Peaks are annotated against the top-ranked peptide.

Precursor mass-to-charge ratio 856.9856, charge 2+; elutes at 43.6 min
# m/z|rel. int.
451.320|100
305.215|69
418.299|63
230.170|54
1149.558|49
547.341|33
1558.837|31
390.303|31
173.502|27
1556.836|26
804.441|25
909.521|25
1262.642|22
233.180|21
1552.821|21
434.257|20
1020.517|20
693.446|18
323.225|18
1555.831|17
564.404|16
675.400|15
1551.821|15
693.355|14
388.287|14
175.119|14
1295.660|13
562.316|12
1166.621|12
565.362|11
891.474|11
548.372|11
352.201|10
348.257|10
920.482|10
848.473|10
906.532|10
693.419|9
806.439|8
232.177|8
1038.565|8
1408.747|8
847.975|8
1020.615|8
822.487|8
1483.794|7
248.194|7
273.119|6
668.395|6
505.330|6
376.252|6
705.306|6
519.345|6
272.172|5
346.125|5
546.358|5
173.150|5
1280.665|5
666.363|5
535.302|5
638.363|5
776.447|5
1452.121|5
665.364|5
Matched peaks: y1+ = 451.320, whole tag = 305.215, b1+ = 418.299, b7+ = 1149.558, b2+ = 547.341, a1+ = 390.303, b4+ = 804.441, y5+ = 909.521, b8+ = 1262.642, b6+ = 1020.517, y3+ = 693.446, y2+ = 564.404, b3+ = 675.400, y8+ = 1295.660, y7+ = 1166.621, b5+ = 891.474, precursor-NH3++ = 848.473, y6+ = 1038.565, precursor-H2O++ = 847.975, y4+ = 822.487, a2+ = 519.345, ESE internal = 346.125, a4+ = 776.447
Match: (tmtpro)-LEQESEEIK(tmtpro)
Reliability: high
Not ruled out: none
Modifications: a TMTpro tag on the N-terminus and a TMTpro tag on K9 | Error: +4.5 ppm | Matched intensity: 53% | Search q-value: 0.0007 | Protein: PHD finger protein 3 (Phf3, D3ZKI5) | Protein's organism: Rattus norvegicus | Precursor neutral mass: 1711.957 Da | Order not fixed by the main ion series: none

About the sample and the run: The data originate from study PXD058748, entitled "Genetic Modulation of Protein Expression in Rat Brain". This sample is of Rattus norvegicus origin. Enzyme used for proteolysis: trypsin. Which instrument and fragmentation? Orbitrap Fusion and HCD.